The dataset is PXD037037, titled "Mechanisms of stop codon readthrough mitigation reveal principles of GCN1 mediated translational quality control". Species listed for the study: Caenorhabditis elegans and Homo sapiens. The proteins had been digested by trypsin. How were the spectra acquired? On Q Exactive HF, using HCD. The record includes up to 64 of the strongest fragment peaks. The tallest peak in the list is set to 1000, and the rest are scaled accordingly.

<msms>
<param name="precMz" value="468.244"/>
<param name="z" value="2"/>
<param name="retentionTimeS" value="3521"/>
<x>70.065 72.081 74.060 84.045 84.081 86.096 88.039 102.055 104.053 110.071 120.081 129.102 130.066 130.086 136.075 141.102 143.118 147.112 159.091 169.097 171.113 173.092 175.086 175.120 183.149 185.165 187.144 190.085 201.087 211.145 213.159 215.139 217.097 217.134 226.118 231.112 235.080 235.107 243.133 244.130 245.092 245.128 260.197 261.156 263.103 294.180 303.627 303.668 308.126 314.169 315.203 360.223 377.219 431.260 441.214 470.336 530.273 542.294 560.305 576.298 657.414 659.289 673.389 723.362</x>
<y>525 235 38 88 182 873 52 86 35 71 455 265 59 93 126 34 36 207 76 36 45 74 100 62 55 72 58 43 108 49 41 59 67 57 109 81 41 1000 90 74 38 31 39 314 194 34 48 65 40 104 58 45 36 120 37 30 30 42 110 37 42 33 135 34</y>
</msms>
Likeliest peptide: DFLEAVNK
Reliability: near certain
Other candidates: n/a
Chemical formula: C42H66N10O14
Theoretical neutral mass: 934.4760 Da
Cleavages seen: 6 of 7
Observed mass: 934.473 Da
What each peak is: imm V 72.081, imm E-H2O 84.045, imm K-NH3 84.081, imm L/I 86.096, a1 88.039, imm E 102.055, imm F 120.081, y1-H2O 129.102, y1-NH3 130.086, AV-CO internal 143.118, y1 147.112, AV internal 171.113, EA-CO internal 173.092, EA internal 201.087, LE-CO internal 215.139, a2 235.107, LE internal 243.133, y2-NH3 244.130, b2-H2O 245.092, y2 261.156, b2 263.103, LEA internal 314.169, y3 360.223, y4 431.260, y5-H2O 542.294, y5 560.305, y6 673.389